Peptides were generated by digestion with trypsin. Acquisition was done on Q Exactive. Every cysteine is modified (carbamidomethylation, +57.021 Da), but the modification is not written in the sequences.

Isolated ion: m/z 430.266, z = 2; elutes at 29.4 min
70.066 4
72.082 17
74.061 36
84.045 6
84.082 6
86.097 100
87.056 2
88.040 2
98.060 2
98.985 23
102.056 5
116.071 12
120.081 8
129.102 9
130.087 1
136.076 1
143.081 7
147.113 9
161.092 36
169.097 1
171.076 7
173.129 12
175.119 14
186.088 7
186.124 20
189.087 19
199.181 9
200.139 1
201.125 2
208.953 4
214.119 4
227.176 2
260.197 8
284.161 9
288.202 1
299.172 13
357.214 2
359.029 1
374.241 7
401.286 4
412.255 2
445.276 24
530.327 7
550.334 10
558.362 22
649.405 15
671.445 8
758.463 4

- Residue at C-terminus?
  That is lysine (K).

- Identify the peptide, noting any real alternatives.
  TSLIANLK
Confidence in the match: 0.99
Other contenders: n/a

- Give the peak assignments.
  86.10 L/I immonium | 161.09 a2+ | 74.06 a1+ | 445.28 y4+ | 558.36 y5+ | 189.09 b2+ | 299.17 int IAN | 173.13 int SL-CO | 199.18 int LI-CO | 147.11 y1+ | 284.16 b3-H2O+ | 129.10 y1-H2O+ | 260.20 y2+ | 671.45 y6+ | 171.08 b2-H2O+ | 374.24 y3+ | 186.09 int AN | 84.08 K-NH3 immonium | 87.06 N immonium | 412.26 int LIAN | 201.13 int SL | 227.18 int LI | 357.21 y3-NH3+ | 130.09 y1-NH3+

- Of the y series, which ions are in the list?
  y1, y2, y3, y4, y5 and y6.

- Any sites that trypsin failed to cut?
  There are none.